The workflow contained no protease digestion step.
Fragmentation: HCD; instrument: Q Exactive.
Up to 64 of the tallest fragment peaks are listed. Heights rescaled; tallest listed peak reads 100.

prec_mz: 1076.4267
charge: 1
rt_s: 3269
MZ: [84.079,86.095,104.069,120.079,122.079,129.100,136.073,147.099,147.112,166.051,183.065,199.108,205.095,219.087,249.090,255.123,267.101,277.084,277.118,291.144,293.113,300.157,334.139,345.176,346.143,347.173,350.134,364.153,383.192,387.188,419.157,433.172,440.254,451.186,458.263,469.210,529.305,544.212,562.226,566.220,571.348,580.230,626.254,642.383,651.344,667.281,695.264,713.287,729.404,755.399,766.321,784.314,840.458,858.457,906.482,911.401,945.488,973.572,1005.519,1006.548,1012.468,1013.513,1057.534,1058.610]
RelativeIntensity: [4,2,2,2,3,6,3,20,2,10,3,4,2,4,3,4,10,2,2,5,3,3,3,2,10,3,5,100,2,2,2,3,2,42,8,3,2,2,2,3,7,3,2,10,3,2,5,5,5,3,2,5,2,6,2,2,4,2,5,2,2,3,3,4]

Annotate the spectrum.
166.051 (y1) | 267.101 (y2) | 364.153 (y3) | 451.186 (y4) | 580.230 (y5) | 784.314 (y7) | 293.113 (b2) | 350.134 (b3) | 249.090 (y2-H2O) | 300.157 (y3-CH4SO) | 346.143 (y3-H2O) | 387.188 (y4-CH4SO) | 433.172 (y4-H2O) | 695.264 (b6-H2O) | 199.108 (int(PT)) | 205.095 (int(GF)) | 277.118 (int(FE)) | 334.139 (int(EGF)) | 120.079 (immonium F) | 136.073 (immonium Y)

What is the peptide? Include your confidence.
YEGFESPTM[Oxidation] (0.99)